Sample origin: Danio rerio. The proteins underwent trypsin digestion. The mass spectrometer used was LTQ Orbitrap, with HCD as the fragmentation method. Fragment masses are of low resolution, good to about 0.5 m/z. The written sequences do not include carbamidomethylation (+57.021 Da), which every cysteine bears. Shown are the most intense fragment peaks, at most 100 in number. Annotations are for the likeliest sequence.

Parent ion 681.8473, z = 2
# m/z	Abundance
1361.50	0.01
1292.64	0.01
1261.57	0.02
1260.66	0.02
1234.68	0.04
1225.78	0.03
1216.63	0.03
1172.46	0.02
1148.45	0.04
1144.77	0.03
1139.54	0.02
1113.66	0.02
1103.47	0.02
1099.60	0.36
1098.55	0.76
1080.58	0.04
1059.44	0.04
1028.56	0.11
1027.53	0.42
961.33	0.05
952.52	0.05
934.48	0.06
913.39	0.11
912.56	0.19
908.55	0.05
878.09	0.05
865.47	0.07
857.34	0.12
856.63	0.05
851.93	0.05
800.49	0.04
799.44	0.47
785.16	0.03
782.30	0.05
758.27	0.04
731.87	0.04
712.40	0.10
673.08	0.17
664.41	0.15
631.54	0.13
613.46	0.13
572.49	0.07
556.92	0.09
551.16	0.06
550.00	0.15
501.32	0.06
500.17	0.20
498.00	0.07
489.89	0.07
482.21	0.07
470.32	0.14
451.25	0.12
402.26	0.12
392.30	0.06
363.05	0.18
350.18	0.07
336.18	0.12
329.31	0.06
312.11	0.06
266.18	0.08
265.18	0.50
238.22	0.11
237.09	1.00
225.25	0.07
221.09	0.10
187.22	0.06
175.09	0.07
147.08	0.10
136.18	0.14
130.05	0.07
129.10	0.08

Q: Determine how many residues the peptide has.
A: The peptide has 12 residues.

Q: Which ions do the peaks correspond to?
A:
y1-H2O	129.10
imm(Y)	136.18
y1	147.08
a2	237.09
b2	265.18
b3	336.18
y3	363.05
b4	451.25
y4-H2O	482.21
y4	500.17
y4 iso1	501.32
y10++	550.00
y5	613.46
y11++	631.54
prec-H2O++	673.08
y6	712.40
y7	799.44
y7 iso1	800.49
y8	912.56
y8 iso1	913.39
y9	1027.53
y9 iso1	1028.56
y10-H2O	1080.58
y10	1098.55
y10 iso1	1099.60
b11	1216.63
y11	1261.57

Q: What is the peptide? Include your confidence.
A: {"TYADLSVLHSEK": "almost certain"}

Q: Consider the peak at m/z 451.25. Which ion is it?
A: The peak at m/z 451.25 belongs to b4, i.e. the first 4 residues (TYAD), charge 1+.